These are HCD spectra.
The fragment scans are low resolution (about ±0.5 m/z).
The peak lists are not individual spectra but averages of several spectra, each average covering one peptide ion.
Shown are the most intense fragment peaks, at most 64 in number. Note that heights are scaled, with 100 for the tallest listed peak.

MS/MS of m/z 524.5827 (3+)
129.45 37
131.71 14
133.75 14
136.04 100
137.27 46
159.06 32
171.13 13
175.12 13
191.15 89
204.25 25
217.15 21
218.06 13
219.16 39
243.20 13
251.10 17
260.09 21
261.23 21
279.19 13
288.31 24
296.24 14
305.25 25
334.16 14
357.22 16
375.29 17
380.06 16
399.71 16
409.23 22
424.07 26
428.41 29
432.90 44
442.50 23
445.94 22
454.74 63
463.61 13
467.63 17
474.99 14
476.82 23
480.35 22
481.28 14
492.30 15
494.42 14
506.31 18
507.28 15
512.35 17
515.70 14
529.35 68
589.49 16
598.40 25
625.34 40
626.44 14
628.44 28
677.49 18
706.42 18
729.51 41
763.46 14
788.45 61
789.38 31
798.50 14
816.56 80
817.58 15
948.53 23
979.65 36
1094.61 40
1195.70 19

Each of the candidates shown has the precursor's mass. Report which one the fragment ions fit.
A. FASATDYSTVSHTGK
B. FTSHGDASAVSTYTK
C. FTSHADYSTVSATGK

The peptide is FASATDYSTVSHTGK (A).

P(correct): 99%
Ions assigned: 136.04 [Y immonium]; 191.15 [a2]; 816.56 [y8]; 529.35 [y5]; 729.51 [y7]; 1094.61 [y10]; 219.16 [b2]; 979.65 [y9]; 628.44 [y6]; 598.40 [y11(2+)]; 204.25 [y2]; 305.25 [y3]; 1195.70 [y11]; 677.49 [y13(2+)]; 512.35 [y5-NH3]; 589.49 [y11-H2O(2+)]; 817.58 [y8 13C]; 798.50 [y8-H2O]